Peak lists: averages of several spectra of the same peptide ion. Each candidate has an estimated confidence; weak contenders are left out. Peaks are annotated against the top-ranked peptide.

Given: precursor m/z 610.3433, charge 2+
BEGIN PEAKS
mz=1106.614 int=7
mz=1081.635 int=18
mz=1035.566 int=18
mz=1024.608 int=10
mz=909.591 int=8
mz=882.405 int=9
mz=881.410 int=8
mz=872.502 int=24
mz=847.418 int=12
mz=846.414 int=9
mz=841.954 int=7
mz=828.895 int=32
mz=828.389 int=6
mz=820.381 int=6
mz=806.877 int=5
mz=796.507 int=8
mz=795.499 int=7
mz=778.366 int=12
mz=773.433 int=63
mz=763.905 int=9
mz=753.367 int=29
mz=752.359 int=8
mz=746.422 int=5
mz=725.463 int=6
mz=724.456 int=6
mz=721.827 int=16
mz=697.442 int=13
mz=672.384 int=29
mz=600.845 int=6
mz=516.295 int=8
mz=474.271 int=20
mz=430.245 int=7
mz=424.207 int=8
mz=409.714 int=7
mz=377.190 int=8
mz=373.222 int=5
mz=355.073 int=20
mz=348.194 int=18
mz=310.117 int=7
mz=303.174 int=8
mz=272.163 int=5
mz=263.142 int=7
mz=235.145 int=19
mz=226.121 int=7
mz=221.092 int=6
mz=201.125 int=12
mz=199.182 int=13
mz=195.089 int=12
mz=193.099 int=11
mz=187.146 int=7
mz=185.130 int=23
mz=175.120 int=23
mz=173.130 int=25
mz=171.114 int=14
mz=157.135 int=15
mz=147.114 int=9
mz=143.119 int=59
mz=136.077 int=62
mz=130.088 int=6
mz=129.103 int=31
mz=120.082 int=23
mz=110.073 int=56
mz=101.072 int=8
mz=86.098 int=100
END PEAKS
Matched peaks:
175.120: y1
516.295: y4
672.384: y6
773.433: y7
872.502: y8
1035.566: y9
1106.614: y10
185.130: b2
348.194: b3
157.135: a2
86.098: immonium L/I
101.072: immonium Q
136.077: immonium Y
Candidate: IAYVTGVQNVR (firm, 99%)
Protein match: Asparagine--tRNA ligase (asnS, P0A8M0) | Species: Escherichia coli

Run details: Species: Escherichia coli. Fragmentation | HCD.